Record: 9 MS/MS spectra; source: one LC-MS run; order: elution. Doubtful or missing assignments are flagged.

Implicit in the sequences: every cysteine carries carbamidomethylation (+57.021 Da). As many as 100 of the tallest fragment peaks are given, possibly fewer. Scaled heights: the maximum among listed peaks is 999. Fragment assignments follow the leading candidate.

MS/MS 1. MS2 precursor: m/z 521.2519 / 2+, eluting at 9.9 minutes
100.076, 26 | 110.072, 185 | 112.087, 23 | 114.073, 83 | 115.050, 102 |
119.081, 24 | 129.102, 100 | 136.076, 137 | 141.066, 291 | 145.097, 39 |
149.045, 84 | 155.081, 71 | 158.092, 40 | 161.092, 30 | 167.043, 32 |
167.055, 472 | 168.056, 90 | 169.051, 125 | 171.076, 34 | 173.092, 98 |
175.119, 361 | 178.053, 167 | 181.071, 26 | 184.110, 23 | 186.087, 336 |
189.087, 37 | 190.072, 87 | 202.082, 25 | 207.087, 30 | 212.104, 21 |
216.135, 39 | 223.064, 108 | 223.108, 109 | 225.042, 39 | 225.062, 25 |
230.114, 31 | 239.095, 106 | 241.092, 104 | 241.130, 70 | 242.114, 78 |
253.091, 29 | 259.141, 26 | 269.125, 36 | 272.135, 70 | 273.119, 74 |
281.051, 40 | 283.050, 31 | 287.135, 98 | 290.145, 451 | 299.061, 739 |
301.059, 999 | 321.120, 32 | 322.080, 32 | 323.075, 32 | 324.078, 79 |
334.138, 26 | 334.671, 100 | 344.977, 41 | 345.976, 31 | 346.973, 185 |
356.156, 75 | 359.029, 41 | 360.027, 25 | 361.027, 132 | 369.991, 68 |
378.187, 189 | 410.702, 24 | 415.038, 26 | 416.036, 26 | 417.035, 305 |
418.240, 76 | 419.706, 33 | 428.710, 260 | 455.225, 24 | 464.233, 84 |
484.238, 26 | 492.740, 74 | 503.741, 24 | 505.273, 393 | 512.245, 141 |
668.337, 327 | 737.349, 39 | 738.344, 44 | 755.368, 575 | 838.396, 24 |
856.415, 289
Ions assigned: 175.12 (y(1)), 290.15 (y(2)), 418.24 (y(3)), 505.27 (y(4)), 668.34 (y(5)), 334.67 (y(5)++), 755.37 (y(6)), 378.19 (y(6)++), 856.42 (y(7)), 428.71 (y(7)++), 464.23 (y(8)++), 492.74 (y(9)++), 115.05 (b(2)), 186.09 (b(3)), 287.14 (b(4)), 272.14 (y(2)-H2O), 273.12 (y(2)-NH3), 738.34 (y(6)-NH3), 419.71 (y(7)-H2O++), 455.23 (y(8)-H2O++), 269.13 (b(4)-H2O), 356.16 (b(5)-H2O), 158.09 (a(3)), 259.14 (a(4)), 512.25 (parent-H2O++), 145.10 (int(AT-CO)), 155.08 (int(AT-H2O)), 161.09 (int(TS-CO)), 171.08 (int(TS-H2O)), 173.09 (int(AT)), 189.09 (int(TS)), 212.10 (int(GAT-H2O)), 216.14 (int(SK)), 230.11 (int(GAT)), 112.09 (imm. R-NH3), 136.08 (imm. Y)
Candidate: GGATSYSKDR
ID confidence: 99%
Cleavages seen: 9 of 9

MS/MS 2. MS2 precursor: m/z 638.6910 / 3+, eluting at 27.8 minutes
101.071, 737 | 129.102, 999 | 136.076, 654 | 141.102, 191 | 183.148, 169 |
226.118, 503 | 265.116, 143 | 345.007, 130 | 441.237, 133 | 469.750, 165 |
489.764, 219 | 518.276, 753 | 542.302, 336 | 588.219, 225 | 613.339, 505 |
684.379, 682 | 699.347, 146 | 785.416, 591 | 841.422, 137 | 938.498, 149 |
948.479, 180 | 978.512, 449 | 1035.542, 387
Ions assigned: 542.30 (y(5)), 613.34 (y(6)), 684.38 (y(7)), 785.42 (y(8)), 948.48 (y(9)), 101.07 (imm. Q), 136.08 (imm. Y)
Candidate: KVNKPLTGQYTAAGVNPR
ID confidence: 90%
Cleavages seen: 5 of 17

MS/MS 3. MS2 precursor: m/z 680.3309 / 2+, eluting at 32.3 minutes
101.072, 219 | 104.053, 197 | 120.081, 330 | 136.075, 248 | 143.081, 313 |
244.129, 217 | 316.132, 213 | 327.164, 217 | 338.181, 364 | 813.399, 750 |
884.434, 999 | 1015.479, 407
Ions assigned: 813.40 (y(7)), 884.43 (y(8)), 1015.48 (y(9)), 143.08 (b(2)), 244.13 (b(3)), 327.16 (b(4)-H2O), 104.05 (imm. M), 136.08 (imm. Y)
Candidate: AATTMATYSTVSR
ID confidence: 90%
Cleavages seen: 5 of 12

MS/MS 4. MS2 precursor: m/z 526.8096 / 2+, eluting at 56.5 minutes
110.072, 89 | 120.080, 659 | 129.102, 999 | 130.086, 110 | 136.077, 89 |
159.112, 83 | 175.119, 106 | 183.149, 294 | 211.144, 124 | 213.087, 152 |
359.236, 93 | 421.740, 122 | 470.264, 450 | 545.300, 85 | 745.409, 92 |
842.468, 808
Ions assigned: 175.12 (y(1)), 359.24 (y(3)), 545.30 (y(5)), 745.41 (y(7)), 842.47 (y(8)), 421.74 (y(8)++), 470.26 (y(9)++), 211.14 (b(2)), 183.15 (a(2))
Candidate: LPPTVADALR
ID confidence: 95%
Cleavages seen: 6 of 9

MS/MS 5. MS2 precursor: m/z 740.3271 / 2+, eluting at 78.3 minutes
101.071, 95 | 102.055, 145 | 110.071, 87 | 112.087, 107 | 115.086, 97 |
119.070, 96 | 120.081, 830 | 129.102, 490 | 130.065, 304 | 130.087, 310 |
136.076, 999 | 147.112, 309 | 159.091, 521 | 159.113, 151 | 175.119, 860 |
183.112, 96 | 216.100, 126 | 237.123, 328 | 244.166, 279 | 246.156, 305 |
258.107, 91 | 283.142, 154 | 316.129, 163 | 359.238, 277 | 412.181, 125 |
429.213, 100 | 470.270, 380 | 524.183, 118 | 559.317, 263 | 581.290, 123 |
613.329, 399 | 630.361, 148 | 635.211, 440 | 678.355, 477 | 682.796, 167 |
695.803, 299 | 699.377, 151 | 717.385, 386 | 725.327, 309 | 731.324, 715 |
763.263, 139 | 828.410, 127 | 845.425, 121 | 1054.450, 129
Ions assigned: none made
Candidate: no reliable match

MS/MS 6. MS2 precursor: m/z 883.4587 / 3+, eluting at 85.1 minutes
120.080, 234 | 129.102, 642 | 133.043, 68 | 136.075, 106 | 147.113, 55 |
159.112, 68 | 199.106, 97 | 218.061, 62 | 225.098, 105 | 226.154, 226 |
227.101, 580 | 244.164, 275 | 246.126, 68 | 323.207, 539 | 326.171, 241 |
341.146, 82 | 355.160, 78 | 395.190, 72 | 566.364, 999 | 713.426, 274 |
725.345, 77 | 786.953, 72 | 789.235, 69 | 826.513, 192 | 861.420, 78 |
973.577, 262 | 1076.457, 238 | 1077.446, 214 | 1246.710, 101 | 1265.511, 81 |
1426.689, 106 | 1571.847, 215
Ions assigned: none made
Candidate: no confident match

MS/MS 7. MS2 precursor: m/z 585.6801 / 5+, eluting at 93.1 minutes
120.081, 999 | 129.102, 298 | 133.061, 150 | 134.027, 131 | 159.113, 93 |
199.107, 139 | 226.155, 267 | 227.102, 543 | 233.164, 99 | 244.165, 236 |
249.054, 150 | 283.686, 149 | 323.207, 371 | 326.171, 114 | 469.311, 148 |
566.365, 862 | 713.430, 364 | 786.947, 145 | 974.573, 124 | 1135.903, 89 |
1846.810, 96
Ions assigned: none made
Candidate: unidentified

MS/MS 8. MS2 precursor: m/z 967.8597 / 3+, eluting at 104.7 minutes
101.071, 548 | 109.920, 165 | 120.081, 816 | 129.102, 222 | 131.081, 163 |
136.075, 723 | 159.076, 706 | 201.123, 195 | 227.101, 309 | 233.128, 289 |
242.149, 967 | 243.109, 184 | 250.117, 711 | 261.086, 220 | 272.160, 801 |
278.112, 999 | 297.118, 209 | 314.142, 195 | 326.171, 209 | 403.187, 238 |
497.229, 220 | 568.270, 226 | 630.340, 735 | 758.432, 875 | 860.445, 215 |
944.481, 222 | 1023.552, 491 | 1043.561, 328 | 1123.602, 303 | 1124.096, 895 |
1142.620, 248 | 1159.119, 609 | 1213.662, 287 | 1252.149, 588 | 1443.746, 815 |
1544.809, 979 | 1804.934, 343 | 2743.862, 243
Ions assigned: 630.34 (y(5)), 758.43 (y(6)), 944.48 (y(8)), 1043.56 (y(9)), 1142.62 (y(10)), 1213.66 (y(11)), 1443.75 (y(13)), 1544.81 (y(14)), 1804.93 (y(16)), 1023.55 (y(19)++), 1123.60 (y(21)++), 1159.12 (y(22)++), 159.08 (b(2)), 272.16 (b(3)), 129.10 (y(1)-H2O), 497.23 (b(5)-NH3), 568.27 (b(6)-NH3), 131.08 (a(2)), 201.12 (int(SI)), 227.10 (int(PE)), 242.15 (int(LQ)), 314.14 (int(QNA)), 101.07 (imm. Q), 120.08 (imm. F)
Candidate: SALQNAASIAGLFLTTEAVVADKPEKEK
ID confidence: 90%
Cleavages seen: 14 of 27

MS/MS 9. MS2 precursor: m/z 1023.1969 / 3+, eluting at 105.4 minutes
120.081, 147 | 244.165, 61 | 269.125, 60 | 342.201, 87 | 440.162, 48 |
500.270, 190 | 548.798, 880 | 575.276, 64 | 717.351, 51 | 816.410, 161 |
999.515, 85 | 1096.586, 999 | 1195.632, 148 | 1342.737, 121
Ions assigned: 999.52 (y(10)), 500.27 (y(10)++), 1096.59 (y(11)), 548.80 (y(11)++), 1195.63 (y(12)), 575.28 (b(5)), 717.35 (b(7)), 816.41 (b(8)), 269.13 (int(PGN)), 120.08 (imm. F)
Candidate: FGEQIAAVITEASPGNMGVVPPGPGFNAALR
ID confidence: 60%
Also possible: something else, probability 40%

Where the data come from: Sample conditions: organism: Mycobacterium smegmatis; material: cell lysate immunoprecipitate; treatment: anti-FLAG pull-down; time: 12 h growth. The peptides result from digestion with trypsin. Fragmentation by HCD; spectra measured on orbitrap.